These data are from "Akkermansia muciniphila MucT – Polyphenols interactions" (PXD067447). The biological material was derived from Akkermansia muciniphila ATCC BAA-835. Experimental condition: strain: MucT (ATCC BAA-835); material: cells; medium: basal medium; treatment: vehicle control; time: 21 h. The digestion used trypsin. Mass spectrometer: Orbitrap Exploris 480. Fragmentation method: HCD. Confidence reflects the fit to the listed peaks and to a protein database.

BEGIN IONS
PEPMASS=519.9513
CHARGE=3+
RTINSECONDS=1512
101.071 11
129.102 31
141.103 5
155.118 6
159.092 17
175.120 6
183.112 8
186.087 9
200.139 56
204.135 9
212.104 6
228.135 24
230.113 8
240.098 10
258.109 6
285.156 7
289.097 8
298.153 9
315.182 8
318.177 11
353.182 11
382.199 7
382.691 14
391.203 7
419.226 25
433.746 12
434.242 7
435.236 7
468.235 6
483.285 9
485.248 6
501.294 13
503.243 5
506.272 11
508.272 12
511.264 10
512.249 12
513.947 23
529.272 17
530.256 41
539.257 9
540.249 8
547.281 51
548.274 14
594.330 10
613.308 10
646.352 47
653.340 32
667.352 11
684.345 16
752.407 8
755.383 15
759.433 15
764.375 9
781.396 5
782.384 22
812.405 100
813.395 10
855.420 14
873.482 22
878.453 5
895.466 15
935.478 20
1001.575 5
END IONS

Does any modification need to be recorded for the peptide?
No modifications to list.

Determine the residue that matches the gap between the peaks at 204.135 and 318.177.
Gap 114.042: asparagine (N), residue mass 114.043.

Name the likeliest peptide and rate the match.
QEIWKNIVQTNGK, firm, 99%

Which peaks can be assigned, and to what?
101.071: a1; 129.102: y1-18; 159.092: immonium W; 200.139: internal-NI-28; 204.135: y2; 228.135: internal-NI; 230.113: a2; 240.098: b2-18; 258.109: b2; 315.182: internal-WK; 318.177: y3; 353.182: b3-18; 391.203: b6-18(2+); 419.226: y4; 501.294: y9(2+); 513.947: precursor-18(3+); 529.272: y5-18; 530.256: y5-17; 539.257: b4-18; 540.249: b4-17; 547.281: y5; 594.330: y10(2+); 646.352: y6; 667.352: b5-18; 759.433: y7; 781.396: b6-18; 782.384: b6-17; 873.482: y8; 895.466: b7-17; 1001.575: y9
Another precursor seems to contribute: ANCVFAPYR/2 at m/z 520.75, with 175.120: y1; 186.087: b2; 289.097: b3; 435.236: y3; 506.272: y4; 653.340: y5; 752.407: y6; 855.420: y7